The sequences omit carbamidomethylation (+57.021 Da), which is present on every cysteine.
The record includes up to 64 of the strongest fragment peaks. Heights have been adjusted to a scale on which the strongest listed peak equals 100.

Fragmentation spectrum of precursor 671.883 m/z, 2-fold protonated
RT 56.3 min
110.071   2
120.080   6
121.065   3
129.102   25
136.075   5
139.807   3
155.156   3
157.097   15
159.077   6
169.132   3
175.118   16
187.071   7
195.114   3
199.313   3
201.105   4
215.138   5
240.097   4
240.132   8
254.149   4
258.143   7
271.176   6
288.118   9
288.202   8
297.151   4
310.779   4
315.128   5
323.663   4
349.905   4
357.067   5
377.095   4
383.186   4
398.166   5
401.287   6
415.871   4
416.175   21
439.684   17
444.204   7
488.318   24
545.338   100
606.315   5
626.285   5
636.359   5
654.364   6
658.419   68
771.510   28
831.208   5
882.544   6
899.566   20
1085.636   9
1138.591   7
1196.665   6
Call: [Carbamyl]-LTGEQLLGSLLR - 99%
Modified residues: carbamylation on the N-terminus | Formula: C58H103N17O19 | Intensity explained: 75% | Bonds covered: 10 of 11 | Source protein: Left-right determination factor 1 (LEFTY1, O75610) | Location: 22-33 | Species: Homo sapiens | Order not fixed by the main ion series: G3-E4
Fragment matches:
110.071   2 (n/a)
120.080   6 (n/a)
121.065   3 (n/a)
129.102   25 (a1+)
136.075   5 (n/a)
139.807   3 (n/a)
155.156   3 (n/a)
157.097   15 (b1+)
159.077   6 (int(TG))
169.132   3 (n/a)
175.118   16 (y1+)
187.071   7 (int(GE))
195.114   3 (n/a)
199.313   3 (n/a)
201.105   4 (n/a)
215.138   5 (n/a)
240.097   4 (n/a)
240.132   8 (b2-H2O+)
254.149   4 (n/a)
258.143   7 (b2+)
271.176   6 (y2-NH3+)
288.118   9 (int(TGE))
288.202   8 (y2+)
297.151   4 (b3-H2O+)
310.779   4 (n/a)
315.128   5 (int(GEQ))
323.663   4 (n/a)
349.905   4 (n/a)
357.067   5 (n/a)
377.095   4 (n/a)
383.186   4 (n/a)
398.166   5 (n/a)
401.287   6 (y3+)
415.871   4 (n/a)
416.175   21 (int(TGEQ))
439.684   17 (n/a)
444.204   7 (b4+)
488.318   24 (y4+)
545.338   100 (y5+)
606.315   5 (n/a)
626.285   5 (n/a)
636.359   5 (n/a)
654.364   6 (n/a)
658.419   68 (y6+)
771.510   28 (y7+)
831.208   5 (n/a)
882.544   6 (y8-NH3+)
899.566   20 (y8+)
1085.636   9 (y10+)
1138.591   7 (n/a)
1196.665   6 (n/a)

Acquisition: Source organism: Homo sapiens. How were the ions fragmented? By HCD.